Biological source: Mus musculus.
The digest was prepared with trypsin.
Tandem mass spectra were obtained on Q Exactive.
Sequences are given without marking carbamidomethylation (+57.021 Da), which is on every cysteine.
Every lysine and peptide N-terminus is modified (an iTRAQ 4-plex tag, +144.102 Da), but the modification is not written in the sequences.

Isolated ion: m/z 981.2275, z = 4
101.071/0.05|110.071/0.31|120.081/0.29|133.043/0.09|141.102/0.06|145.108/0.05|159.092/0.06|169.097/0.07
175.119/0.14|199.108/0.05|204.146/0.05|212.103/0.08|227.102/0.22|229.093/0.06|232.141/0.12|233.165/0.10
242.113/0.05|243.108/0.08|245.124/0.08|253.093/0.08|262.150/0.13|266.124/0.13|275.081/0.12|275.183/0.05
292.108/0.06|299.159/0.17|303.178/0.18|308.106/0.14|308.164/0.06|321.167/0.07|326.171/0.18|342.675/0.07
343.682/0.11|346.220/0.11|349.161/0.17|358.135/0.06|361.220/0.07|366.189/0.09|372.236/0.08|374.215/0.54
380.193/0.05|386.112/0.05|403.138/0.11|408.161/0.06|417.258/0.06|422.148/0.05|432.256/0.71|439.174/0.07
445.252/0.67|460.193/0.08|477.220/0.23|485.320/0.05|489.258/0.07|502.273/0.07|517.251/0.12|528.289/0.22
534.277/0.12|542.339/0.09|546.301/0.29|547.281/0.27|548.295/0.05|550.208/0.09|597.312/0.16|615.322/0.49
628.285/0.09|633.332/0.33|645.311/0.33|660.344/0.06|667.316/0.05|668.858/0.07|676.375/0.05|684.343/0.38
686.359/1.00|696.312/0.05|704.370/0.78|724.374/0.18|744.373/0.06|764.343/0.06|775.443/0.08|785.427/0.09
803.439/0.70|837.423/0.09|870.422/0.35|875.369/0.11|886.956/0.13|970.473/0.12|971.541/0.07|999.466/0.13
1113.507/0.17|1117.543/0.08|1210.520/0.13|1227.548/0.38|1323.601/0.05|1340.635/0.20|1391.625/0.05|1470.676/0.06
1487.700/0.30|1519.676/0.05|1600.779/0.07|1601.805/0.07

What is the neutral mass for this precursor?
3920.881 Da, found by subtracting 1.00728 from the m/z and multiplying the difference by 4.

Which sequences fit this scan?
SAAATSAVPAPNHQPEVFCNQIFINNEWHDAVSR
Confidence: 0.99
Runners-up: none close

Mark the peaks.
175.119 y1 | 262.150 y2 | 361.220 y3 | 432.256 y4 | 547.281 y5 | 684.343 y6 | 342.675 y6 2+ | 870.422 y7 | 999.466 y8 | 1113.507 y9 | 1227.548 y10 | 1340.635 y11 | 1487.700 y12 | 1600.779 y13 | 232.141 b1 | 303.178 b2 | 374.215 b3 | 445.252 b4 | 546.301 b5 | 633.332 b6 | 704.370 b7 | 803.439 b8 | 660.344 b13 2+ | 724.374 b14 2+ | 837.423 b16 2+ | 886.956 b17 2+ | 245.124 y2-NH3 | 667.316 y6-NH3 | 1210.520 y10-NH3 | 1323.601 y11-NH3 | 1470.676 y12-NH3 | 528.289 b5-H2O | 615.322 b6-H2O | 686.359 b7-H2O | 785.427 b8-H2O | 204.146 a1 | 275.183 a2 | 346.220 a3 | 417.258 a4 | 676.375 a7 | 775.443 a8 | 141.102 int PA-CO | 169.097 int PA | 199.108 int PE-CO | 212.103 int PN | 227.102 int PE | 229.093 int NN | 243.108 int NQ | 253.093 int HD | 266.124 int HQ | 275.081 int CN | 308.106 int FC | 326.171 int PEV | 349.161 int PNH | 358.135 int NNE | 380.193 int PAPN | 403.138 int CNQ | 422.148 int FCN | 439.174 int WHD | 477.220 int PNHQ | 517.251 int PAPNH | 550.208 int FCNQ | 645.311 int PAPNHQ | 101.071 immonium Q | 110.071 immonium H | 120.081 immonium F | 133.043 immonium C(cam) | 159.092 immonium W | 145.108 tag ion

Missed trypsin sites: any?
No site was missed.

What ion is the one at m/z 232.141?
The m/z 232.141 peak is b1, meaning the first residue (S), charge 1+.

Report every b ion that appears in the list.
b1, b2, b3, b4, b5, b6, b7, b8, b13, b14, b16 and b17.